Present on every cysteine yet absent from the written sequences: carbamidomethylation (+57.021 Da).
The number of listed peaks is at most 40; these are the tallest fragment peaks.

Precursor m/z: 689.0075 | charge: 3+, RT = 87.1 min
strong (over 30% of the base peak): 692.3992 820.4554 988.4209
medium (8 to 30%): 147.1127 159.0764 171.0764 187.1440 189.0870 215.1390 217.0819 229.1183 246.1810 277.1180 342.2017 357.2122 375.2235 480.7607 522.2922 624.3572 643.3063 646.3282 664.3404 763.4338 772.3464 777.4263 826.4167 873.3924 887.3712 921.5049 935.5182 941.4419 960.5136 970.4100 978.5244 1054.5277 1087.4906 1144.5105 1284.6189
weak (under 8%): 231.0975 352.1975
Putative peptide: TDELREEDVGTGAGLFEVK (very high, 99%)
PTMs: none | Molecular formula: C88H141N23O34 | Precursor mass error: -0.2 ppm | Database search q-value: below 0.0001 | Protein's organism: Dicentrarchus labrax | Precursor neutral mass: 2064.001 Da | Residues the ladder does not order: T1-D2, E3-E7, G14-L15
Interpreted peaks:
* 147.11 = y1
* 246.18 = y2
* 375.22 = y3
* 522.29 = y4
* 692.40 = y6
* 763.43 = y7
* 820.46 = y8
* 921.50 = y9
* 978.52 = y10
* 217.08 = b2
* 873.39 = b7
* 988.42 = b8
* 1087.49 = b9
* 1144.51 = b10
* 357.21 = y3-18
* 960.51 = y10-18
* 480.76 = y10-18(2+)
* 970.41 = b8-18
* 189.09 = a2
* 159.08 = int. GT
* 229.12 = int. EV
* 277.12 = int. FE

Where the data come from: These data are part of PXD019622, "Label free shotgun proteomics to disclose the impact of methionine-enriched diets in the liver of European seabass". Species of origin: Dicentrarchus labrax. Sample details: material: liver; time: 85 days of feeding. Digestion: trypsin. Measurements were performed with Q Exactive as the instrument.